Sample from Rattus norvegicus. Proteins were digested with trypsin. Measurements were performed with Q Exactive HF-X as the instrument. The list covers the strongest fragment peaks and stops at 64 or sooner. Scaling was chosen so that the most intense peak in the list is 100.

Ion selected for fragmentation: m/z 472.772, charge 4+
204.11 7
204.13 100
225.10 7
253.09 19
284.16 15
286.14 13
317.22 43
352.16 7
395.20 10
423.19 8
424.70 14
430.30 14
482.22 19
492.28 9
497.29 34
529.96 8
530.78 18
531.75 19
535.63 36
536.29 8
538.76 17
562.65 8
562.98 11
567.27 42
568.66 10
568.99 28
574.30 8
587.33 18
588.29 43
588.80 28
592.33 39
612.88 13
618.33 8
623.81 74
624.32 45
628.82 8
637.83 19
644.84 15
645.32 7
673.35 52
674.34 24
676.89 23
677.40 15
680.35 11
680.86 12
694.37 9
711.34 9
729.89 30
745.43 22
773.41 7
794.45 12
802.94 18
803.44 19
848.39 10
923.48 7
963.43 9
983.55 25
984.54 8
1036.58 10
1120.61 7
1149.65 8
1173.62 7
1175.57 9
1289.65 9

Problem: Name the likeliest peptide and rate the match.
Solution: LAVDHENVRPDIVLLGK (99%)

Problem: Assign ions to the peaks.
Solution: 623.81 [b(11)²⁺]; 317.22 [y(3)]; 592.33 [y(16)³⁺]; 535.63 [y(14)³⁺]; 497.29 [y(13)³⁺]; 729.89 [b(13)²⁺]; 676.89 [y(12)²⁺]; 745.43 [y(13)²⁺]; 803.44 [y(14)²⁺ M+1]; 802.94 [y(14)²⁺]; 430.30 [y(4)]; 286.14 [internal AVD]; 680.35 [b(12)²⁺]; 568.66 [y(15)³⁺]; 536.29 [b(5)]; 352.16 [internal VDH]

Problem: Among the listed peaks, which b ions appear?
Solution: b5, b11, b12 and b13.

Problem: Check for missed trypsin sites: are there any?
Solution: Zero.

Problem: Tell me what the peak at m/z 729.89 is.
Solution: For m/z 729.89, the assignment is b(13)²⁺: the first 13 residues (LAVDHENVRPDIV), charge 2+.

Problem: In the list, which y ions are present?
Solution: y3, y4, y12, y13, y14, y15 and y16.